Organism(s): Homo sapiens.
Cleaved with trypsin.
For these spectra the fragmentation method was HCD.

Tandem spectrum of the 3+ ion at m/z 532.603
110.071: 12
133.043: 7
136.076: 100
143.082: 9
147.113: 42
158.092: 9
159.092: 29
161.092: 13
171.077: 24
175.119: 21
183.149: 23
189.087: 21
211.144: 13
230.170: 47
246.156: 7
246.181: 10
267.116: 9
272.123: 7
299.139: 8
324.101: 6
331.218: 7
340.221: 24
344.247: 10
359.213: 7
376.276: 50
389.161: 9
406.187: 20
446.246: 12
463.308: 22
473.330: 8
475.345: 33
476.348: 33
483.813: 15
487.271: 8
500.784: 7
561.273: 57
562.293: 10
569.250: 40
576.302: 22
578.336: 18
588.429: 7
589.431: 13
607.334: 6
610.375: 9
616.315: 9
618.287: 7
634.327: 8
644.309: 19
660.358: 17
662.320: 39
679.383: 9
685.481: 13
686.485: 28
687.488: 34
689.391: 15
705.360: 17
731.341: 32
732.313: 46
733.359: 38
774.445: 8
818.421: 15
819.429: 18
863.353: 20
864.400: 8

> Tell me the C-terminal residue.
That is lysine (K).

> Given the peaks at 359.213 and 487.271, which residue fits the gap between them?
Gap of 128.058 observed, consistent with residue mass 128.059 for glutamine (Q).

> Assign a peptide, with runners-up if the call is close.
[TMT6plex]-EQEDWTDSK[TMT6plex] (confidence 0.99)

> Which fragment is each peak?
376.276 = y1; 463.308 = y2; 578.336 = y3; 679.383 = y4; 359.213 = b1; 487.271 = b2; 616.315 = b3; 731.341 = b4; 331.218 = a1; 159.092 = imm(W); 230.170 = tag ion

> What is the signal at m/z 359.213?
mz=359.213; ion=b1; description=the first residue (E), charge 1+

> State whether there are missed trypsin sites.
Zero missed sites.

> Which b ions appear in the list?
b1, b2, b3 and b4.